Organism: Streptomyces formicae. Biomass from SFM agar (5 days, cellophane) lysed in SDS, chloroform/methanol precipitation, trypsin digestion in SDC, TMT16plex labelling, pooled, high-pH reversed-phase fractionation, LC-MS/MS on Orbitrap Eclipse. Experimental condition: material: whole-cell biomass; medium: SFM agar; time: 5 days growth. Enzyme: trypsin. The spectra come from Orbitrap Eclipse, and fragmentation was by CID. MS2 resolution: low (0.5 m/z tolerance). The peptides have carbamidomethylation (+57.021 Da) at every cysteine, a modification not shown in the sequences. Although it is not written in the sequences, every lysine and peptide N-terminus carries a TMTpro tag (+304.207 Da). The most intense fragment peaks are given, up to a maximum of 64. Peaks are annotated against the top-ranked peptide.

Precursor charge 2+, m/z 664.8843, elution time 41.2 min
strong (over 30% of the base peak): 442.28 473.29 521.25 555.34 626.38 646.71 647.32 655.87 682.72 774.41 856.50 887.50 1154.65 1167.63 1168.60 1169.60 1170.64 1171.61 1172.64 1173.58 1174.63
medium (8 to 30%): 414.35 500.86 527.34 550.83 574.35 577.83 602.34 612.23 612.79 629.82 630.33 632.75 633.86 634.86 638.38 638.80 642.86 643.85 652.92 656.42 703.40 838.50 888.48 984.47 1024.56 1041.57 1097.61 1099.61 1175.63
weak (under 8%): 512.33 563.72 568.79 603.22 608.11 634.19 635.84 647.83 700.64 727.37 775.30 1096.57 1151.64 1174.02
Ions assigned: {"a1": 414.35, "b1": 442.28, "y4": 473.29, "b7 2+": 521.25, "a2": 527.34, "b2": 555.34, "b8 2+": 577.83, "y5": 602.34, "b3": 626.38, "parent-H2O 2+": 655.87, "y6": 703.40, "b4": 727.37, "y7": 774.41, "y7 iso1": 775.30, "b5-H2O": 838.50, "b5": 856.50, "y8": 887.50, "y8 iso1": 888.48, "b6": 984.47, "b7-NH3": 1024.56, "b7": 1041.57, "b8": 1154.65}
Match: HLATEQGIR
Confidence: 99%
Modifications: only the fixed ones | Molecular formula: C51[13C]7H98N16[15N]2O17 | Monoisotopic mass: 1327.7533 Da | Error: +0.6 ppm | Cleavages seen: 8 of 8 | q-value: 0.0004 | Source protein: S-adenosyl methyltransferase (KY5_6583c, A0A291QIR1) | Location: 84-92 | Organism: Streptomyces formicae | Precursor neutral mass: 1327.754 Da | Residues whose order the peaks leave open: none